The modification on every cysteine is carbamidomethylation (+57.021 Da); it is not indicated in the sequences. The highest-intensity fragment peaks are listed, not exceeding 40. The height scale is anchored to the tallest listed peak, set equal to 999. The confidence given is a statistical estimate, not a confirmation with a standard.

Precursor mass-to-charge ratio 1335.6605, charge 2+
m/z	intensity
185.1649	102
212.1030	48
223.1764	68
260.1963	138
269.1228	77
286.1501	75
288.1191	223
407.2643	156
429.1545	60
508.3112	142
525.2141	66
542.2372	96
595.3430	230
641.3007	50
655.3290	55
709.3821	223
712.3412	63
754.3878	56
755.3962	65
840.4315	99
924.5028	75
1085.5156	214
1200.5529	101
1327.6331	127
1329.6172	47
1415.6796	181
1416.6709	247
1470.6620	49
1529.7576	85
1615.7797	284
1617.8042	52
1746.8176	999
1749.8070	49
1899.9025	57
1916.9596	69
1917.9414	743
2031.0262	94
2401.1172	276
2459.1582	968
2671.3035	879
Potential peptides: {"VIGPNCLGIMSLSKDNMMNSTFLK": "99%"}
Chemical formula: C114H192N30O35S4
Monoisotopic mass: 2669.3049 Da
Precursor error: +0.6 ppm
Bonds covered: 14 of 23
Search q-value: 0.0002
Protein match: Acetyl-CoA synthetase (ADP-forming) (NVIE_024650, A0A060HJJ1)
Position in protein: 125-148
Taxon: Nitrososphaera viennensis
Identified fragments:
m/z 185.16: a2
m/z 212.10: int(PN)
m/z 260.20: y2
m/z 269.12: int(GPN)
m/z 407.26: y3
m/z 429.15: int(GPNC)
m/z 508.31: y4
m/z 542.24: int(PNCLG)
m/z 595.34: y5
m/z 641.30: b6
m/z 709.38: y6
m/z 754.39: b7
m/z 840.43: y7
m/z 924.50: b9
m/z 1085.52: y9
m/z 1200.55: y10
m/z 1415.68: y12
m/z 1416.67: y12 iso1
m/z 1615.78: y14
m/z 1746.82: y15
m/z 1899.90: y17-17
m/z 1916.96: y17
m/z 2401.12: y21

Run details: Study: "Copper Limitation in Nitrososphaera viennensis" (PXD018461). The sample comes from Nitrososphaera viennensis EN76. Experimental condition: strain: EN76; material: cells; treatment: copper limitation (TETA chelator); time: 13 days; extract: TRIzol protein extract. The peptides come from proteins digested with trypsin. Source instrument: Q Exactive Plus. Charge deconvolution was applied to those fragments whose charge was readable.